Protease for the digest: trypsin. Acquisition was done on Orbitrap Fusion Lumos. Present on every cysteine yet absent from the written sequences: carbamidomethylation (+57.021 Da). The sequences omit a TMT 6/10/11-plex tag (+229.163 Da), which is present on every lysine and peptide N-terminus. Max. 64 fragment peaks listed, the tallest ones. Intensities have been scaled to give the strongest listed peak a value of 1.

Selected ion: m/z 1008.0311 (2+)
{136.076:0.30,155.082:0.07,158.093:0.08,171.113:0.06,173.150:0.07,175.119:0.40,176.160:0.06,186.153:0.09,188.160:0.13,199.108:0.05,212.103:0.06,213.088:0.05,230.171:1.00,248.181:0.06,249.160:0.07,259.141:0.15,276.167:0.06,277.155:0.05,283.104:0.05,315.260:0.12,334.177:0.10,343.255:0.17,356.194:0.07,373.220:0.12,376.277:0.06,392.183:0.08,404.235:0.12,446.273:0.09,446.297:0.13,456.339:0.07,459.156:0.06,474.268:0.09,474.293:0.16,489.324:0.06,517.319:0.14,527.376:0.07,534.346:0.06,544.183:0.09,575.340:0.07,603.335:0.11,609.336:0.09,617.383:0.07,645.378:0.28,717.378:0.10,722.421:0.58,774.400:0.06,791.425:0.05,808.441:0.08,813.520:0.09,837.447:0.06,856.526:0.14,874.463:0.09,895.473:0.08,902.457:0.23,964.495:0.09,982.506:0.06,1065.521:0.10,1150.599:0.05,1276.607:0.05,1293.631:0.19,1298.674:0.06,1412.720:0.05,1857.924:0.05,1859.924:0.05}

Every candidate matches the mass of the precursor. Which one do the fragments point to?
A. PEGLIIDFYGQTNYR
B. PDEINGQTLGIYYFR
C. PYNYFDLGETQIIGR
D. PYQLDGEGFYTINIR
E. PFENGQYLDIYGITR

(E)

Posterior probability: 99%
Peak identities:
- whole tag, 230.171
- y6, 722.421
- y1, 175.119
- immonium Y, 136.076
- b6, 902.457
- b9, 1293.631
- b2, 474.293
- y2-NH3, 259.141
- a2, 446.297
- b3, 603.335
- int(IYG), 334.177
- b7, 1065.521
- b4, 717.378
- y4, 446.273
- y5, 609.336
- a6, 874.463
- y1-NH3, 158.093
- int(YLD), 392.183
- a3, 575.340
- int(YL-CO), 249.160
- b5, 774.400
- y7, 837.447
- y2, 276.167
- y11, 1298.674
- int(GI), 171.113
- int(YL), 277.155
- y12, 1412.720
- b9-NH3, 1276.607